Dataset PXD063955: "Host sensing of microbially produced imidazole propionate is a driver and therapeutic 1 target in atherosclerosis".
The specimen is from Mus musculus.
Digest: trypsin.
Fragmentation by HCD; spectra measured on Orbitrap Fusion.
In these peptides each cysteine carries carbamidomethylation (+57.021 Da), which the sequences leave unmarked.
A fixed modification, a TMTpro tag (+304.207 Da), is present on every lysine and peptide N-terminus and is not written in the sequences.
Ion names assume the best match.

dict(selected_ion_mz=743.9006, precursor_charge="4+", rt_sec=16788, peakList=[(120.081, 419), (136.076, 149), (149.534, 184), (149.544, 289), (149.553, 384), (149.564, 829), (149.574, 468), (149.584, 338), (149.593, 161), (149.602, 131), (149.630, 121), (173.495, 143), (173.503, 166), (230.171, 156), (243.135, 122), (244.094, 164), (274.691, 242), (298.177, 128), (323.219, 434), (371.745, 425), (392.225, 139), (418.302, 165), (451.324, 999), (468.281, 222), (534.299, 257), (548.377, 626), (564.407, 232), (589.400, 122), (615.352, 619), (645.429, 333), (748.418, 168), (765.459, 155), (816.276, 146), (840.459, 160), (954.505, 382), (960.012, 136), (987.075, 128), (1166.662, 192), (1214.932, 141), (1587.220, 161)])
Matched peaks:
451.324  y1+ +K
548.377  y2+ +P
274.691  y2++
645.429  y3+ +P
323.219  y3++
371.745  y4++ +P
468.281  b1+ +Y
615.352  b2+ +F
840.459  b5+ +PAG
954.505  b6+ +N
1166.662  b8+ +IV
244.094  internal EN
120.081  immonium F
136.076  immonium Y
Candidate peptides: {"YFPAGNIVNQGFFEENVPPPK": 0.90}
Modifications: only the fixed ones
Explained intensity: 49%
From protein: Golgi-associated plant pathogenesis-related protein 1 (Glipr2, Q9CYL5)
Residues: 133-153
Precursor neutral mass: 2971.573 Da